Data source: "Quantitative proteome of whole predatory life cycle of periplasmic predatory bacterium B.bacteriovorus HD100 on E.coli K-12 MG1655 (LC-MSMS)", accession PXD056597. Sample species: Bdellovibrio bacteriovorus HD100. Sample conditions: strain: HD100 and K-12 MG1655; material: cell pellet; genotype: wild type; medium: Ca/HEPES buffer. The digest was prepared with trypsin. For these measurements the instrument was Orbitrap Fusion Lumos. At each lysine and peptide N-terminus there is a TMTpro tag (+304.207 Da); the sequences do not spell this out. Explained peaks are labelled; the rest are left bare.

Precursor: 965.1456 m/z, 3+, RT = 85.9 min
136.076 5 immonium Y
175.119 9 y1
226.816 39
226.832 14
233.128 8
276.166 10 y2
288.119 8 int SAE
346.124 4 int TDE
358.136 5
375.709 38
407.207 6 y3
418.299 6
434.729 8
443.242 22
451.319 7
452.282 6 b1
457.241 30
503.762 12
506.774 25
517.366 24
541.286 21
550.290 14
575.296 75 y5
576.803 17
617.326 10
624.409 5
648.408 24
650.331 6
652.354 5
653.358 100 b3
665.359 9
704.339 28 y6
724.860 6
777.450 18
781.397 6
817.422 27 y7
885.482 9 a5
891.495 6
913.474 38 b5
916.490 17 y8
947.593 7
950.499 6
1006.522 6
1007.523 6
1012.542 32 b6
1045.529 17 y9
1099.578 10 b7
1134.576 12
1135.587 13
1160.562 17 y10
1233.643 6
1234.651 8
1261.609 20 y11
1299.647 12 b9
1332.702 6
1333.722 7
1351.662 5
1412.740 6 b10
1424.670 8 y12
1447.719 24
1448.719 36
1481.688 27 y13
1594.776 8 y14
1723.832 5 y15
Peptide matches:
- FSNPYVSAELGYTDEVIEPAMTR, very strong, 99%
Mods: only the fixed ones; Chemical formula: C123[13C]7H198N28[15N]2O42S; Precursor mass error: -0.9 ppm; Share of listed intensity explained: 49%; Species: Bdellovibrio bacteriovorus; Precursor neutral mass: 2892.415 Da
Likely interfering peptide: LVMENDQVVLPSQGQAVDFLETR [z=3] - b2 = 517.366, b3 = 648.408, y5 = 665.359, b4 = 777.450, b5 = 891.495, y8 = 950.499, b6 = 1006.522, b7 = 1134.576, b8 = 1233.643, y13 = 1447.719